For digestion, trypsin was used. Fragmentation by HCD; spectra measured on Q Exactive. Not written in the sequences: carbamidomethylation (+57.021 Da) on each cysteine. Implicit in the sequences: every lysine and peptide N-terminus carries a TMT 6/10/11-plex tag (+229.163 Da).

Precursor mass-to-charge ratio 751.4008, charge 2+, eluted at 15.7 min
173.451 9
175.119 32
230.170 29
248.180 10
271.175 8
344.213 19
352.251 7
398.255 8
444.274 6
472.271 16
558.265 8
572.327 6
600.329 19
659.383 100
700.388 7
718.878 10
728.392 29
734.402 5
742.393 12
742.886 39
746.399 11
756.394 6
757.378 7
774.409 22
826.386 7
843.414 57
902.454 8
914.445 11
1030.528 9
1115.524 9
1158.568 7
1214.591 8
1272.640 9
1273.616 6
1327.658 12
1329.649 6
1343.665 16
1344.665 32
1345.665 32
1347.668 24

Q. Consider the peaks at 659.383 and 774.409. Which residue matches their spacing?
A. Delta = 115.026; match: asparagine (N) with deamidation (residue mass 115.027).

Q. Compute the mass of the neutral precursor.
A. 1500.787 Da, i.e. (m/z − 1.00728) × 2.

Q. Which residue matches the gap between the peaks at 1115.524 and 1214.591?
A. The residue matching the gap of 99.067 is valine (V), residue mass 99.068.

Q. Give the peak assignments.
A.
y(1)	175.12
tag ion	230.17
y(2)-NH3	271.18
b(1)	344.21
a(2)	444.27
b(2)	472.27
a(3)	572.33
b(3)	600.33
y(6)	659.38
a(4)	700.39
b(4)	728.39
precursor-H2O++	742.39
precursor-NH3++	742.89
y(7)-H2O	756.39
y(7)-NH3	757.38
y(7)	774.41
b(5)-NH3	826.39
b(5)	843.41
b(6)	914.45
y(9)	1030.53
b(8)	1115.52
y(10)	1158.57
b(9)	1214.59

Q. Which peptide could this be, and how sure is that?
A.
- NQQQN(deam)ANSVLR (prob. 99%)

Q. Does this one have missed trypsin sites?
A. Missed cleavages: none.

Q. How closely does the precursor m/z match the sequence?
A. Against the calculated m/z of 751.3997, the error is +1.5 ppm.